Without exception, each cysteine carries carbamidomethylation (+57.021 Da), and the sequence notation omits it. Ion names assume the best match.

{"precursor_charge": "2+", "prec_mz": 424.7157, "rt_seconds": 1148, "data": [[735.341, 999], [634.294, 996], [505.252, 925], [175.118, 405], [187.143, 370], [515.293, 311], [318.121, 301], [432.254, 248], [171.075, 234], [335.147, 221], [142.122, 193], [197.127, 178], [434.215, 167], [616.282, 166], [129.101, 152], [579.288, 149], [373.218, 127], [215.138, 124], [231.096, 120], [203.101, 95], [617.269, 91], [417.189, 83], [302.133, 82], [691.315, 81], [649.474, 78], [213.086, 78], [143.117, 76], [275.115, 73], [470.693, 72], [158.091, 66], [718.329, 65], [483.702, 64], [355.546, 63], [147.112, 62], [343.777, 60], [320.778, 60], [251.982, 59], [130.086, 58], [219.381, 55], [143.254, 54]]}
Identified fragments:
* 175.118 = y1+ +R
* 335.147 = y2+ +C
* 434.215 = y3+ +V
* 505.252 = y4+ +A
* 634.294 = y5+ +E
* 735.341 = y6+ +T
* 215.138 = b2+ +IT
* 158.091 = y1-NH3+
* 318.121 = y2-NH3+
* 417.189 = y3-NH3+
* 616.282 = y5-H2O+
* 617.269 = y5-NH3+
* 197.127 = b2-H2O+
* 187.143 = a2+
* 203.101 = internal TE-CO
* 213.086 = internal TE-H2O
* 231.096 = internal TE
* 302.133 = internal TEA
Best match: ITEAVCR
Estimated confidence: 99%
Next best: none in contention
Modified residues: only the fixed ones
Calculated mass: 847.4222 Da
Intensity explained: 70%
Bond coverage: 6 of 6
Order not shown by the fragments: none

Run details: Proteins were subjected to digestion with trypsin. How were the spectra acquired? On Orbitrap Fusion Lumos, using HCD.